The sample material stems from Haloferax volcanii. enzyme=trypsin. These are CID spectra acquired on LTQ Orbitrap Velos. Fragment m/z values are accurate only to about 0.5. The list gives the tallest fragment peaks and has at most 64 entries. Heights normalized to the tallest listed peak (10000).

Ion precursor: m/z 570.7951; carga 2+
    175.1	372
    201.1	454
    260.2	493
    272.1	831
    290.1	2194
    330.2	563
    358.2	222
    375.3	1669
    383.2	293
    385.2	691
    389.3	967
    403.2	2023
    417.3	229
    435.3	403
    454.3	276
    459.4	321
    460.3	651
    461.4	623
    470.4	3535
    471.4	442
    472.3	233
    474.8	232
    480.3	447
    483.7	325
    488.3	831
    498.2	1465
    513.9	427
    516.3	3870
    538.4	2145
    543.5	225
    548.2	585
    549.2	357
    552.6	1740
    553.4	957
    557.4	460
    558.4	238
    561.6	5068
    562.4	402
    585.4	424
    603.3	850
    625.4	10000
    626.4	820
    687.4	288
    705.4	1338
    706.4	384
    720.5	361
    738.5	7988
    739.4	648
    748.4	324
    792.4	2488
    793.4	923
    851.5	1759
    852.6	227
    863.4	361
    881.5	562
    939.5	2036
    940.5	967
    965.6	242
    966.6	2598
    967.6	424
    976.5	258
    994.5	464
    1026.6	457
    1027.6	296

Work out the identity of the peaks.
260.2  y2
375.3  y3
538.4  y4
625.4  y5
738.5  y6
851.5  y7
966.6  y8
175.1  b2
290.1  b3
403.2  b4
516.3  b5
603.3  b6
881.5  b8
994.5  b9
358.2  y3-NH3
720.5  y6-H2O
272.1  b3-H2O
385.2  b4-H2O
498.2  b5-H2O
585.4  b6-H2O
748.4  b7-H2O
863.4  b8-H2O
976.5  b9-H2O
488.3  a5
561.6  prec-H2O^2
626.4  y5 13C
739.4  y6 13C
852.6  y7 13C
967.6  y8 13C

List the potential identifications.
SSDLLSYDLK
ID confidence: almost certain
Other candidates: none close

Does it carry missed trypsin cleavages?
Count: 0.